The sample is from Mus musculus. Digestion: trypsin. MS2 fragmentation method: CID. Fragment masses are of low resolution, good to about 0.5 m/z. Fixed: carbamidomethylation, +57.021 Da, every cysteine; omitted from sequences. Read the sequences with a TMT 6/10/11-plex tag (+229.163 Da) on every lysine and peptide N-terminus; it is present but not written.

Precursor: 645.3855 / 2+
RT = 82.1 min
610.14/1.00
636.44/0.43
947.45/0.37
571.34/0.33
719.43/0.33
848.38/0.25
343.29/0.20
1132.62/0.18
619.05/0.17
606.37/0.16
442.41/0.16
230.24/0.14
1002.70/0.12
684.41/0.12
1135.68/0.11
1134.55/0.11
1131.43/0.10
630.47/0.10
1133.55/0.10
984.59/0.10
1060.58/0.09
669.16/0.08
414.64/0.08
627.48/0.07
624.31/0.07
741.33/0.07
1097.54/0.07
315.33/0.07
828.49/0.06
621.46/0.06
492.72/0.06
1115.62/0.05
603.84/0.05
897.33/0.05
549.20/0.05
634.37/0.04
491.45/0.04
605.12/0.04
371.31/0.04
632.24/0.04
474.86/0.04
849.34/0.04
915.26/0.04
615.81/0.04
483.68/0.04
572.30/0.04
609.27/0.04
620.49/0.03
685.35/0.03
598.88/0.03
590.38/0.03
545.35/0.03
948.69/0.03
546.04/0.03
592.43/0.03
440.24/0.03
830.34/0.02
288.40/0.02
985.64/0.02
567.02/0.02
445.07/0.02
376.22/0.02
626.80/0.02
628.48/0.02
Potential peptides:
* LVELGSSSLR | 99%
Elemental formula: C53[13C]4H101N14[15N]O18; Precursor mass error: +0.8 ppm; Share of listed intensity explained: 47%; Order not shown by the fragments: none
Peak annotations:
610.14/1.00 "none"
636.44/0.43 "prec-H2O++"
947.45/0.37 "y9"
571.34/0.33 "b3"
719.43/0.33 "y7"
848.38/0.25 "y8"
343.29/0.20 "b1"
1132.62/0.18 "none"
619.05/0.17 "none"
606.37/0.16 "y6"
442.41/0.16 "b2"
230.24/0.14 "none"
1002.70/0.12 "b8"
684.41/0.12 "b4"
1135.68/0.11 "none"
1134.55/0.11 "none"
1131.43/0.10 "none"
630.47/0.10 "none"
1133.55/0.10 "none"
984.59/0.10 "b8-H2O"
1060.58/0.09 "none"
669.16/0.08 "none"
414.64/0.08 "none"
627.48/0.07 "none"
624.31/0.07 "none"
741.33/0.07 "none"
1097.54/0.07 "b9-H2O"
315.33/0.07 "a1"
828.49/0.06 "b6"
621.46/0.06 "none"
492.72/0.06 "none"
1115.62/0.05 "b9"
603.84/0.05 "none"
897.33/0.05 "none"
549.20/0.05 "y5"
634.37/0.04 "none"
491.45/0.04 "none"
605.12/0.04 "none"
371.31/0.04 "none"
632.24/0.04 "none"
474.86/0.04 "none"
849.34/0.04 "y8 13C"
915.26/0.04 "none"
615.81/0.04 "none"
483.68/0.04 "none"
572.30/0.04 "b3 13C"
609.27/0.04 "none"
620.49/0.03 "none"
685.35/0.03 "b4 13C"
598.88/0.03 "none"
590.38/0.03 "none"
545.35/0.03 "none"
948.69/0.03 "none"
546.04/0.03 "none"
592.43/0.03 "none"
440.24/0.03 "none"
830.34/0.02 "none"
288.40/0.02 "y2"
985.64/0.02 "b8-H2O 13C"
567.02/0.02 "none"
445.07/0.02 "none"
376.22/0.02 "none"
626.80/0.02 "none"
628.48/0.02 "none"